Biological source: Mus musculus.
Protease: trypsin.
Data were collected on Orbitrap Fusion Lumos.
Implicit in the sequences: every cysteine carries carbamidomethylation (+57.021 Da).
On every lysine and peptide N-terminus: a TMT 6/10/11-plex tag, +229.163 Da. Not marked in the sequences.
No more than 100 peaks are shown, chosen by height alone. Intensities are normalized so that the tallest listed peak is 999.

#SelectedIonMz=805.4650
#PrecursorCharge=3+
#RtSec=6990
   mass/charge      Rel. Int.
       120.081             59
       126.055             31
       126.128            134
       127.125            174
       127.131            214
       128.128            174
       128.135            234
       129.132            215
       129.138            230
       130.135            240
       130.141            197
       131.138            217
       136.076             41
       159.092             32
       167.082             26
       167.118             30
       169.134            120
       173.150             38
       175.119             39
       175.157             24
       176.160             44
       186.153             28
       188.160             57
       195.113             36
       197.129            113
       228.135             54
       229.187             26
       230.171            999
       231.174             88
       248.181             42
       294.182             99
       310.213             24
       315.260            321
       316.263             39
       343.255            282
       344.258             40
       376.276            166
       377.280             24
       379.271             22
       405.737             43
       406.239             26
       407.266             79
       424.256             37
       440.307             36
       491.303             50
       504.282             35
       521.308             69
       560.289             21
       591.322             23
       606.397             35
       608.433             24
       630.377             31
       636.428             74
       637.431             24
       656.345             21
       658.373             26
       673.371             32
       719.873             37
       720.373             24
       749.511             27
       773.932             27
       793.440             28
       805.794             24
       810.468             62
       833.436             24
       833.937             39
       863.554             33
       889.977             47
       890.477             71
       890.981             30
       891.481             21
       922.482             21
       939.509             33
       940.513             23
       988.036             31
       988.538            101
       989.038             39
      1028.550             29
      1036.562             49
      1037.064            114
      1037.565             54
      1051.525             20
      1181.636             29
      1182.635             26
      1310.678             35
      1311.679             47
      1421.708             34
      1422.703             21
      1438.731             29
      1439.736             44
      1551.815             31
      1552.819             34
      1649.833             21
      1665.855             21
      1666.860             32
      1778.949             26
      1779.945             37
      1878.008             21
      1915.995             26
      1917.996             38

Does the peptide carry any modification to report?
No, nothing to report.

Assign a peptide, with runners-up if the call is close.
* LPPVLNLQELEEYRDK (99%)

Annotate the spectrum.
126.128 = reporter; 127.125 = reporter; 127.131 = reporter; 128.128 = reporter; 128.135 = reporter; 129.132 = reporter; 129.138 = reporter; 130.135 = reporter; 130.141 = reporter; 131.138 = reporter; 136.076 = imm. Y; 230.171 = tag ion; 231.174 = tag ion iso1; 294.182 = internal PPV; 310.213 = internal PVL; 315.260 = a1; 316.263 = a1 iso1; 343.255 = b1; 344.258 = b1 iso1; 376.276 = y1; 377.280 = y1 iso1; 405.737 = y4++; 406.239 = y4++ iso1; 407.266 = internal PPVL; 424.256 = internal PVLN; 440.307 = b2; 491.303 = y2; 521.308 = internal PPVLN; 591.322 = y7++; 608.433 = a4; 630.377 = y3-NH3; 636.428 = b4; 637.431 = b4 iso1; 719.873 = y9++; 720.373 = y9++ iso1; 749.511 = b5; 793.440 = y4-NH3; 810.468 = y4; 833.436 = y11++; 833.937 = y11++ iso1; 863.554 = b6; 889.977 = y12++; 890.477 = y12++ iso1; 890.981 = y12++ iso2; 891.481 = y12++ iso3; 922.482 = y5-NH3; 939.509 = y5; 940.513 = y5 iso1; 988.036 = y14++; 1036.562 = y15++; 1037.064 = y15++ iso1; 1037.565 = y15++ iso2; 1051.525 = y6-NH3; 1181.636 = y7; 1182.635 = y7 iso1; 1310.678 = y8; 1311.679 = y8 iso1; 1421.708 = y9-NH3; 1422.703 = y9-NH3 iso1; 1438.731 = y9; 1439.736 = y9 iso1; 1551.815 = y10; 1552.819 = y10 iso1; 1665.855 = y11; 1666.860 = y11 iso1; 1778.949 = y12; 1779.945 = y12 iso1; 1878.008 = y13

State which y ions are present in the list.
y1, y2, y4, y5, y7, y8, y9, y10, y11, y12, y13, y14 and y15.

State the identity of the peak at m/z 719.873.
The m/z 719.873 peak is y9++, meaning the last 9 residues (QELEEYRDK), charge 2+.

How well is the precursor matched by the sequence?
The expected m/z is 805.4614, making the error +4.5 ppm.

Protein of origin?
Syndetin (Vps50, Q8CI71), residues 77 to 92.